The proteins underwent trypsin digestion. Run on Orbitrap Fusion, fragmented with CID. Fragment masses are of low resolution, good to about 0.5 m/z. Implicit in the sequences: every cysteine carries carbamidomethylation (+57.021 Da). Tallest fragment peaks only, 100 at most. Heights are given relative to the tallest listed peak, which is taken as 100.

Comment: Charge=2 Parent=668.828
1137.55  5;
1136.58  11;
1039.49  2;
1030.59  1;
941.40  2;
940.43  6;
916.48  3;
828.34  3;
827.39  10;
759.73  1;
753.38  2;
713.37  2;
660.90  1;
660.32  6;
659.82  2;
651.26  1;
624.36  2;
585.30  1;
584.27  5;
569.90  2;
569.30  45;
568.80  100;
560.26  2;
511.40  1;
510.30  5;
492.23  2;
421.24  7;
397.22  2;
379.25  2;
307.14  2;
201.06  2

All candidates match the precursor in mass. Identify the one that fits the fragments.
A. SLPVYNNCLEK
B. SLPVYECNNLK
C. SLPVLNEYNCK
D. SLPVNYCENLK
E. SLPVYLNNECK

It's C: SLPVLNEYNCK.

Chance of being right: 99%
Peak annotations:
- y2, 307.14
- b4-H2O, 379.25
- b4, 397.22
- y3, 421.24
- b5-H2O, 492.23
- b5, 510.30
- b5 13C, 511.40
- y9^2, 568.80
- y4, 584.27
- y4 13C, 585.30
- b6, 624.36
- prec-H2O^2, 659.82
- y5, 713.37
- b7, 753.38
- y6, 827.39
- y6 13C, 828.34
- b8, 916.48
- y7, 940.43
- y7 13C, 941.40
- b9, 1030.59
- y9, 1136.58
- y9 13C, 1137.55